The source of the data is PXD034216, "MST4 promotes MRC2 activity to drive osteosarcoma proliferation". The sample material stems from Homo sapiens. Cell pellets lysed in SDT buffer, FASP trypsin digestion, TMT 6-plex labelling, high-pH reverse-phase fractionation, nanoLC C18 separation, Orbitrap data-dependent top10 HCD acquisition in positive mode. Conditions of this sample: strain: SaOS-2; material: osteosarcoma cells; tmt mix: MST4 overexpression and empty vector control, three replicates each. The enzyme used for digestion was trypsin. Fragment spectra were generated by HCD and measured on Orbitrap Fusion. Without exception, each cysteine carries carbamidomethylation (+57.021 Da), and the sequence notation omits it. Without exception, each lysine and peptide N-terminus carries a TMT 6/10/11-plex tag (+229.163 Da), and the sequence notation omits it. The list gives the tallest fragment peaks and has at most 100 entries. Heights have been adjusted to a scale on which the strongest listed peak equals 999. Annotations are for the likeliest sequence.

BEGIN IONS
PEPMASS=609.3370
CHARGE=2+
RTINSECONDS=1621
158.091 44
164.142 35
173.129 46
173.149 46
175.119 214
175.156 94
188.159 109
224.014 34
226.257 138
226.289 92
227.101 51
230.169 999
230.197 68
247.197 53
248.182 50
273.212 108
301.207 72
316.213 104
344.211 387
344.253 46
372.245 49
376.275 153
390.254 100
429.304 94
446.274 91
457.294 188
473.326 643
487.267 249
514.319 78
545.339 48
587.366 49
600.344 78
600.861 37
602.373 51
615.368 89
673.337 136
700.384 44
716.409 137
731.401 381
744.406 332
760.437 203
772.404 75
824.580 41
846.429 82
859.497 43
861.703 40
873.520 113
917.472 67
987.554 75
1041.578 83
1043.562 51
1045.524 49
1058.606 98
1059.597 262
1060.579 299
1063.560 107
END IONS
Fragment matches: 158.091 = y1-NH3, 175.119 = y1, 230.169 = cleaved tag, 273.212 = a1, 301.207 = b1, 344.253 = a2, 372.245 = b2, 446.274 = y4, 487.267 = b3, 545.339 = y5, 673.337 = b5, 731.401 = y7, 744.406 = a6, 772.404 = b6, 846.429 = y8, 917.472 = y9, 1043.562 = b9
Candidate: AAN[Deamidated]GEVASLR (near certain, 99%)
Modifications: deamidation on N3
Chemical formula: C48[13C]4H89N14[15N]O18
Error: -1.6 ppm
Matched intensity: 41%
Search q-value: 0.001
From protein: Rabenosyn-5 (RBSN, Q9H1K0)
Neutral mass: 1216.659 Da
Order taken from the database: G4-E5, A7-L9